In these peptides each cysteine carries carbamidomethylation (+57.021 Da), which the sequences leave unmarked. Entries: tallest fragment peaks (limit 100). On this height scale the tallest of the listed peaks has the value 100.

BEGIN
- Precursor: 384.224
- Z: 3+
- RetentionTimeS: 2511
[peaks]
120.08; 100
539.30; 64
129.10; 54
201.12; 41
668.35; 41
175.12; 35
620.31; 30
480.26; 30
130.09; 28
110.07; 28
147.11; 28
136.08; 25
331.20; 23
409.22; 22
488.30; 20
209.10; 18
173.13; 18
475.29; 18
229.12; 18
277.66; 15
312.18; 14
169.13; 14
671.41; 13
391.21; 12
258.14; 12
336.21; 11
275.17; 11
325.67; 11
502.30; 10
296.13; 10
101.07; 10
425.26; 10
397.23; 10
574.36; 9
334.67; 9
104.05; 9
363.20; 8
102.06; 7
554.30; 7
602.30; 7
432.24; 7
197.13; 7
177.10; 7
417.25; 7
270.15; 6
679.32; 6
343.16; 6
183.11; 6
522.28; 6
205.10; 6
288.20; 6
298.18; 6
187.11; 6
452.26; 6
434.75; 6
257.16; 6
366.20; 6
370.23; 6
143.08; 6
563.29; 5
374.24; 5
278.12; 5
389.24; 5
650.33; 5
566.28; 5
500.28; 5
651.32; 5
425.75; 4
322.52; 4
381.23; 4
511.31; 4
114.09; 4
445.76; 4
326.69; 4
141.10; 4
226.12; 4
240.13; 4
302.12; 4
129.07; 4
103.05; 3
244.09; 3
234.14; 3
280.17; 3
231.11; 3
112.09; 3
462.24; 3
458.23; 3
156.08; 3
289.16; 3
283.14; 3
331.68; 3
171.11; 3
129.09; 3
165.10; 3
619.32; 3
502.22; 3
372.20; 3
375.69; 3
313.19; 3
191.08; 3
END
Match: HASIAPVTVQK (confidence 99%)
Mods: none
Formula: C51H87N15O15
Share of listed intensity explained: 31%
Backbone bonds with an ion: 9 of 10
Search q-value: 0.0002
Species: Mus musculus
Labelled peaks: [(101.07, "imm. Q"), (110.07, "imm. H"), (129.10, "y1-H2O"), (130.09, "y1-NH3"), (147.11, "y1"), (209.10, "b2"), (257.16, "y2-H2O"), (258.14, "y2-NH3"), (275.17, "y2"), (278.12, "b3-H2O"), (280.17, "int. PVT-H2O"), (289.16, "b6++"), (296.13, "b3"), (298.18, "int. PVT"), (336.21, "y6++"), (374.24, "y3"), (381.23, "a4"), (391.21, "b4-H2O"), (409.22, "b4"), (452.26, "a5"), (462.24, "b5-H2O"), (475.29, "y4"), (480.26, "b5"), (574.36, "y5"), (671.41, "y6")]
Another precursor seems to contribute: FGMTPSK (2+), giving b2 205.10, y2 234.14, y3 331.20, y4 432.24, y5 563.29, y6 620.31

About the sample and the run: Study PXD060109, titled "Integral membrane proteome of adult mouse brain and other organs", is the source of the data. Sample organism: Mus musculus. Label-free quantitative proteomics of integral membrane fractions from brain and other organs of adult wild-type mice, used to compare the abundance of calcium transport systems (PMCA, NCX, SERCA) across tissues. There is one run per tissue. Conditions of this sample: genotype: wild type; material: forebrain; extract: integral membrane fraction (carbonate-extracted); time: adult. Digestion protease: trypsin.